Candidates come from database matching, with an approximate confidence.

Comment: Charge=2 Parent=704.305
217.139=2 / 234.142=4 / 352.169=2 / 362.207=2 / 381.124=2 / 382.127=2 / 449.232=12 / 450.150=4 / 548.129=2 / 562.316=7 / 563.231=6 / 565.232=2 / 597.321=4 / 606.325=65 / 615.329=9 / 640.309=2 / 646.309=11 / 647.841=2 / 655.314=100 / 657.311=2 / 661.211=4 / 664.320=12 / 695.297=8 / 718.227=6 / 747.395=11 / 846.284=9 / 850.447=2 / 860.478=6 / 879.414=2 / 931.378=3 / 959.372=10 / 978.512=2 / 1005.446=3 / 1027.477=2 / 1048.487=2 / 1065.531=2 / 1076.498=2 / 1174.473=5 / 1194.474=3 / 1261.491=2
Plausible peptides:
#1 RGS(ph)S(ph)LGQISGASK (99%)
Molecular formula: C50H92N18O25P2; Intensity explained: 63%; Cleavages seen: 10 of 12; Taxon: Homo sapiens; Measured neutral mass: 1406.595 Da; Residues the ladder does not order: R1-G2, G10-A11
Peaks accounted for:
217.139=2 ? / 234.142=4 y2+ / 352.169=2 ? / 362.207=2 y4+ / 381.124=2 b3+ / 382.127=2 ? / 449.232=12 y5+ / 450.150=4 b4-H3PO4+ / 548.129=2 b4+ / 562.316=7 y6+ / 563.231=6 b5-H3PO4+ / 565.232=2 ? / 597.321=4 ? / 606.325=65 ? / 615.329=9 ? / 640.309=2 ? / 646.309=11 ? / 647.841=2 ? / 655.314=100 parent-H3PO4++ / 657.311=2 ? / 661.211=4 b5+ / 664.320=12 ? / 695.297=8 parent-H2O++ / 718.227=6 b6+ / 747.395=11 y8+ / 846.284=9 b7+ / 850.447=2 ? / 860.478=6 y9+ / 879.414=2 ? / 931.378=3 a8+ / 959.372=10 b8+ / 978.512=2 ? / 1005.446=3 b10-H3PO4+ / 1027.477=2 y10+ / 1048.487=2 ? / 1065.531=2 ? / 1076.498=2 b11-H3PO4+ / 1174.473=5 b11+ / 1194.474=3 y11+ / 1261.491=2 b12+

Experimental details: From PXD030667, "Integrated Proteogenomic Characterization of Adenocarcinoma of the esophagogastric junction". The sample was sourced from Homo sapiens. The sample was digested using trypsin. The data come from autoflex.